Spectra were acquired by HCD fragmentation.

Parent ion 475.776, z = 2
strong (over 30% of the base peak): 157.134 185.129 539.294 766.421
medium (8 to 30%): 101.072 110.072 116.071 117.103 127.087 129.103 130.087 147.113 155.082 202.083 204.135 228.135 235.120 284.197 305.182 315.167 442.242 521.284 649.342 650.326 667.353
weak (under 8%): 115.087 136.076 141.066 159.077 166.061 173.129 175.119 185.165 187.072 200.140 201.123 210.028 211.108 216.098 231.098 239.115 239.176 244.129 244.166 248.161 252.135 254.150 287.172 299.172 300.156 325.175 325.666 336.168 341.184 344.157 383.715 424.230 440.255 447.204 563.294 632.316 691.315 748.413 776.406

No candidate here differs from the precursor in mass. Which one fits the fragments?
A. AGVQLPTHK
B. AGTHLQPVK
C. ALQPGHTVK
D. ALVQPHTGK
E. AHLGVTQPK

D. Matched b and y ions by option: 3 for A, 2 for B, 5 for C, 11 for D and 3 for E.

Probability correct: 99%
Fragment annotation:
- 147.113: y1
- 204.135: y2
- 305.182: y3
- 442.242: y4
- 539.294: y5
- 667.353: y6
- 766.421: y7
- 383.715: y7²⁺
- 440.255: y8²⁺
- 185.129: b2
- 284.197: b3
- 129.103: y1-H2O
- 130.087: y1-NH3
- 287.172: y3-H2O
- 424.230: y4-H2O
- 521.284: y5-H2O
- 649.342: y6-H2O
- 650.326: y6-NH3
- 325.175: y6-H2O²⁺
- 325.666: y6-NH3²⁺
- 748.413: y7-H2O
- 157.134: a2
- 141.066: internal-TG-H2O
- 159.077: internal-TG
- 200.140: internal-VQ-CO
- 228.135: internal-VQ
- 235.120: internal-PH
- 239.115: internal-HT
- 336.168: internal-PHT
- 101.072: Q immonium
- 110.072: H immonium